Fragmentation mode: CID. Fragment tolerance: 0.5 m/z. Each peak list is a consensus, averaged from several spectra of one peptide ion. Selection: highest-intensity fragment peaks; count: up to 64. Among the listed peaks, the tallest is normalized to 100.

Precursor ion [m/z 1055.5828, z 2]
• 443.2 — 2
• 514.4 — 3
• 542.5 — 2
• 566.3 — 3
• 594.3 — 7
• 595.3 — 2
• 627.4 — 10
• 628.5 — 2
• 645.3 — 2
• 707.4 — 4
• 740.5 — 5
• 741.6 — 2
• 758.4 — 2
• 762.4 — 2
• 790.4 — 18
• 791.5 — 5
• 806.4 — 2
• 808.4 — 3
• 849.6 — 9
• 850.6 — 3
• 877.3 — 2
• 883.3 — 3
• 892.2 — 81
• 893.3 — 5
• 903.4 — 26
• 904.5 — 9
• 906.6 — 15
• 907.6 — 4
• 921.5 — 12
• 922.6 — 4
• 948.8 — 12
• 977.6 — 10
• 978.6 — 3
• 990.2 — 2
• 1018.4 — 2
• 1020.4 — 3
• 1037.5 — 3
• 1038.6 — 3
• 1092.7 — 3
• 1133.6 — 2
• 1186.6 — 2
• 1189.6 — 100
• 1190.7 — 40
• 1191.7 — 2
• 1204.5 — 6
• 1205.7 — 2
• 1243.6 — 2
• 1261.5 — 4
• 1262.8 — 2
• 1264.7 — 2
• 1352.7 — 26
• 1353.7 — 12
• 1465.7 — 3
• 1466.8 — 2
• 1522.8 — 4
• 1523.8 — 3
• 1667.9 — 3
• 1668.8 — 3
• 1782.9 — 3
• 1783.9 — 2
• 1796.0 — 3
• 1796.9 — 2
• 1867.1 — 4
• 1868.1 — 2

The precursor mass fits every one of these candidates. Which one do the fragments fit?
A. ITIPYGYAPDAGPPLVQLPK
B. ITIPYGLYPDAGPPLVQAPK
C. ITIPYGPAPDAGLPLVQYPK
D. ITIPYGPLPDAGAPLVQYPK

Answer: B, ITIPYGLYPDAGPPLVQAPK. How many b and y ions does each candidate match? 9 for A, 25 for B, 8 for C and 9 for D.

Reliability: secure, 99%
Fragment matches:
  443.2 y(4)+
  542.5 y(5)+
  627.4 b(6)-H2O+
  628.5 b(6)-H2O+ 13C
  645.3 b(6)+
  740.5 b(7)-H2O+
  741.6 b(7)-H2O+ 13C
  758.4 b(7)+
  849.6 y(8)+
  850.6 y(8)+ 13C
  892.2 y(17)++
  903.4 b(8)-H2O+
  904.5 b(8)-H2O+ 13C
  906.6 y(9)+
  907.6 y(9)+ 13C
  921.5 b(8)+
  922.6 b(8)+ 13C
  948.8 y(18)++
  977.6 y(10)+
  978.6 y(10)+ 13C
  1018.4 b(9)+
  1092.7 y(11)+
  1133.6 b(10)+
  1186.6 b(11)-H2O+
  1189.6 y(12)+
  1190.7 y(12)+ 13C
  1204.5 b(11)+
  1205.7 b(11)+ 13C
  1243.6 b(12)-H2O+
  1261.5 b(12)+
  1352.7 y(13)+
  1353.7 y(13)+ 13C
  1465.7 y(14)+
  1466.8 y(14)+ 13C
  1522.8 y(15)+
  1523.8 y(15)+ 13C
  1782.9 y(17)+
  1783.9 y(17)+ 13C
  1796.0 b(17)+
  1796.9 b(17)+ 13C
  1867.1 b(18)+
  1868.1 b(18)+ 13C